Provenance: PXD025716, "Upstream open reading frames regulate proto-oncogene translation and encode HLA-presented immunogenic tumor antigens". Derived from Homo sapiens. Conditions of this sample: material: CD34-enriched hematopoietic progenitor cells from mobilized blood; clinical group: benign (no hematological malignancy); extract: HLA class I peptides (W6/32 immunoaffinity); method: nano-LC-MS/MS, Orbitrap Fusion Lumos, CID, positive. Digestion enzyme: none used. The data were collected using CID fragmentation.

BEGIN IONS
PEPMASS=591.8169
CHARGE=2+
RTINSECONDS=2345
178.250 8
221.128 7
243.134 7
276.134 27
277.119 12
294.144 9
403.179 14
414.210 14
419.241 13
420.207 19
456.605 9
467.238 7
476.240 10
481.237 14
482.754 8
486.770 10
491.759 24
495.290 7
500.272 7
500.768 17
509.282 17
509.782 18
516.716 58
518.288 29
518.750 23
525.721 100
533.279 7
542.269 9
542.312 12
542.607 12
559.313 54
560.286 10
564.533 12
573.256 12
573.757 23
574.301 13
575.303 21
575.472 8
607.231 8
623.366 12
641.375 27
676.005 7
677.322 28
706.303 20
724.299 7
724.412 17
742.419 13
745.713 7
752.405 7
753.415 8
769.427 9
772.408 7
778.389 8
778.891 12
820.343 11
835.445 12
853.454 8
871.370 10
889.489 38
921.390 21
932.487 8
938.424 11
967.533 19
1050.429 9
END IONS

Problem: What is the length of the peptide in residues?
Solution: Residues: 10.

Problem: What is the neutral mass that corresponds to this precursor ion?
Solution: From (m/z − 1.00728) × 2 we get 1181.619 Da.

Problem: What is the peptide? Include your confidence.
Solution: GRAEKVTFQF (very strong, 99%)

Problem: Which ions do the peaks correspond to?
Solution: 294.14: y(2) | 542.27: y(4) | 769.43: y(6) | 414.21: b(4) | 542.31: b(5) | 641.38: b(6) | 742.42: b(7) | 889.49: b(8) | 509.28: b(9)(2+) | 276.13: y(2)-H2O | 277.12: y(2)-NH3 | 752.41: y(6)-NH3 | 623.37: b(6)-H2O | 724.41: b(7)-H2O | 500.27: b(9)-H2O(2+) | 500.77: b(9)-NH3(2+) | 509.78: b(9)(2+) isotope

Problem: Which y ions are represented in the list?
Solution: y2, y4 and y6.